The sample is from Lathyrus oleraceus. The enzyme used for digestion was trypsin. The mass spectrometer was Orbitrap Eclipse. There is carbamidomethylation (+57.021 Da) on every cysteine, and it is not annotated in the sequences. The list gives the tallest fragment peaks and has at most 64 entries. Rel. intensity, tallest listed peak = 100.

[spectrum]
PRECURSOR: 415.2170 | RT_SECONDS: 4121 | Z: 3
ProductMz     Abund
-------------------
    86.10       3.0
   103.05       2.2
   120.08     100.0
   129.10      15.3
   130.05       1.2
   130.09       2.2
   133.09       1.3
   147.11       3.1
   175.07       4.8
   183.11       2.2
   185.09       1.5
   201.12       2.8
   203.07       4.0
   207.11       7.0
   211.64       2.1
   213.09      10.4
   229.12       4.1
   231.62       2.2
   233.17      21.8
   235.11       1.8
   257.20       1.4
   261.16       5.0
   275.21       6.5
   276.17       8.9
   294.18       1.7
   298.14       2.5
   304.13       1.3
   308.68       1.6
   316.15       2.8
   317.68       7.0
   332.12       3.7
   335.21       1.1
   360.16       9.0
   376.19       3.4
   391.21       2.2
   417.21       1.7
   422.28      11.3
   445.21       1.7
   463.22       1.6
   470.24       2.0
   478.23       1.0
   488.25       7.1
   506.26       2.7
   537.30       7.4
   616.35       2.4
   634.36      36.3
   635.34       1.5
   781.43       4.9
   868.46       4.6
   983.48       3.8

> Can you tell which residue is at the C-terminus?
Residue: lysine (K).

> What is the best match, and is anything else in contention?
FLDSFPDFKK
Reliability: 99%

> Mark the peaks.
147.11 [y1], 275.21 [y2], 422.28 [y3], 211.64 [y3^2], 537.30 [y4], 634.36 [y5], 317.68 [y5^2], 781.43 [y6], 391.21 [y6^2], 868.46 [y7], 983.48 [y8], 261.16 [b2], 376.19 [b3], 463.22 [b4], 129.10 [y1-H2O], 130.09 [y1-NH3], 257.20 [y2-H2O], 616.35 [y5-H2O], 308.68 [y5-H2O^2], 445.21 [b4-H2O], 233.17 [a2], 175.07 [int DS-CO], 185.09 [int PD-CO], 201.12 [int LD-CO], 203.07 [int DS], 207.11 [int SF-CO], 213.09 [int PD], 229.12 [int LD], 235.11 [int SF], 276.17 [int FK], 298.14 [int LDS-H2O], 316.15 [int LDS], 360.16 [int FPD], 488.25 [int PDFK], 86.10 [imm L/I], 120.08 [imm F]